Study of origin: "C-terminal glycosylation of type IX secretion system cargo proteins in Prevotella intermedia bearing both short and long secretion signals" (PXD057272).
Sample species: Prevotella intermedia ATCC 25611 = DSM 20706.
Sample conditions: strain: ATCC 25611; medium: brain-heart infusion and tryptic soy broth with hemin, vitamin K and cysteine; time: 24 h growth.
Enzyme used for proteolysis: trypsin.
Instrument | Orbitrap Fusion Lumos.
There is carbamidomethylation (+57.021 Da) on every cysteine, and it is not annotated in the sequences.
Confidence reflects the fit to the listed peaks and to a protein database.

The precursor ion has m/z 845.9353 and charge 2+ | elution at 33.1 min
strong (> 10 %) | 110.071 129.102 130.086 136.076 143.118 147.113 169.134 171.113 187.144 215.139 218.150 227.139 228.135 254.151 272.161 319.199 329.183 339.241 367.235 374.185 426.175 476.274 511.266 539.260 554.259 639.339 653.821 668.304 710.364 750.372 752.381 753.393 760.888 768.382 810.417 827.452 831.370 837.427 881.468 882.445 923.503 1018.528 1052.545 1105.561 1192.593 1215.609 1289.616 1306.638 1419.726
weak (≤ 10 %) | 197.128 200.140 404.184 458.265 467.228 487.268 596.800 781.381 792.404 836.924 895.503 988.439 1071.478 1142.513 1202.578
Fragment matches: nothing assigned
Rank 1: not identified